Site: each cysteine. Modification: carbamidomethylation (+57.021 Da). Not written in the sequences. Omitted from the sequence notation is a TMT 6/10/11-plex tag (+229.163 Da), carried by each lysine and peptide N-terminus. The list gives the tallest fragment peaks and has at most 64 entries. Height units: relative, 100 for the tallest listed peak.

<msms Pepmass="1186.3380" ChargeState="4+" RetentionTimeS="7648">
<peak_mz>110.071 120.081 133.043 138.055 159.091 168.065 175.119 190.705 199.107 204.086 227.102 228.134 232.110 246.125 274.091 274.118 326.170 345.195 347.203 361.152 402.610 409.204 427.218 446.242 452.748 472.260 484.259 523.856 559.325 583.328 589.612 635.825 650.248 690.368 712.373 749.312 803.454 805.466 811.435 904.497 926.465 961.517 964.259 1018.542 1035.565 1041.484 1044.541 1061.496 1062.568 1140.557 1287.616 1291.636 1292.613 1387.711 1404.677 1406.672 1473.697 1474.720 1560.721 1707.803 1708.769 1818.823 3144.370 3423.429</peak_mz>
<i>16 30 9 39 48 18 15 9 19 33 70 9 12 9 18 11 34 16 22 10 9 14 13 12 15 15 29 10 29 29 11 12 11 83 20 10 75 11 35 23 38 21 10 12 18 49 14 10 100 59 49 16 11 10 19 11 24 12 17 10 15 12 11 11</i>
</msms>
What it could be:
1. DTLMITGTPEVTCVVVNVGHDNPEVQFSWFVDDVEVHTAR, 99%
Modifications: only the fixed ones
Chemical formula: C206[13C]4H322N53[15N]O67S2
Theoretical neutral mass: 4741.2995 Da
Precursor error: +4.9 ppm
Share of listed intensity explained: 76%
Cleavages seen: 25 of 39
Order not shown by the fragments: P9-V11, T12-V18, G19-N22, P23-E24, V25-Q26, T38-A39
Labelled peaks: 110.07 immonium H | 120.08 immonium F | 133.04 immonium C(cam) | 159.09 immonium W | 175.12 y1 | 199.11 TP internal | 227.10 PE internal | 228.13 VQ internal | 246.13 SW-CO internal | 274.12 SW internal | 326.17 PEV internal | 345.20 b1 | 347.20 y3 | 361.15 VTC internal | 427.22 TPEV internal | 446.24 b2 | 484.26 y4 | 559.33 b3 | 583.33 y5 | 690.37 b4 | 712.37 y6 | 803.45 b5 | 811.44 y7 | 904.50 b6 | 926.47 y8 | 961.52 b7 | 1041.48 y9 | 1044.54 b8-H2O | 1062.57 b8 | 1140.56 y10 | 1287.62 y11 | 1291.64 b22++ | 1292.61 y22++ | 1387.71 b11 | 1404.68 b24++ | 1473.70 y12 | 1560.72 y13 | 1707.80 y14 | 1818.82 y15-NH3

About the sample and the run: The biological source of the sample is Bos taurus. Plasma proteins reduced (DTT), alkylated (IAA), acetone-precipitated, trypsin-digested, TMT 10plex labelled with a pooled internal standard (126); nano-LC C18 120 min gradient, Q Exactive Plus, positive mode, DDA Top8, HCD. The sample: strain: Holstein; material: blood plasma. Digestion enzyme: trypsin. Acquisition was done on Q Exactive Plus.